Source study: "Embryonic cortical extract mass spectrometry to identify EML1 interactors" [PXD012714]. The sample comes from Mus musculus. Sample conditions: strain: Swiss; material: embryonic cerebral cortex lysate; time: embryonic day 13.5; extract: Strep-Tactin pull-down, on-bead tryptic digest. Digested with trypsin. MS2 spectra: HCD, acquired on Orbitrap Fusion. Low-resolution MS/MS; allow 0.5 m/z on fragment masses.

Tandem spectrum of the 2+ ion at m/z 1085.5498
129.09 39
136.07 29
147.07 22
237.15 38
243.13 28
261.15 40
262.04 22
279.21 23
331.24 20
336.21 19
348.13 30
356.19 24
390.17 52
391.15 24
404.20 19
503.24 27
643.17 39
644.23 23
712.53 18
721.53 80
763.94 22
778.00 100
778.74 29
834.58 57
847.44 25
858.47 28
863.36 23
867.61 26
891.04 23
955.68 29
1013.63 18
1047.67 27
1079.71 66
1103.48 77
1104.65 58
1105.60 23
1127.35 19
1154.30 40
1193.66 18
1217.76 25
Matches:
  VHVTKDMTLEGDDLILEIE (prob. 99%)
Modified residues: none
Molecular formula: C94H156N22O34S
Precursor error: -1.1 ppm
Matched intensity: 42%
Bond coverage: 8 of 18
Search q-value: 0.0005
Measured neutral mass: 2169.085 Da
Order not fixed by the main ion series: V1-H2, K5-D13, I18-E19
Peak identities: 778.00 is b14++; 721.53 is b13++; 834.58 is b15++; 390.17 is y3; 261.15 is y2; 237.15 is b2; 955.68 is b17++; 858.47 is y15-H2O++; 243.13 is y2-H2O; 503.24 is y4; 867.61 is y15++; 891.04 is b16++; 336.21 is b3; 1193.66 is b11-H2O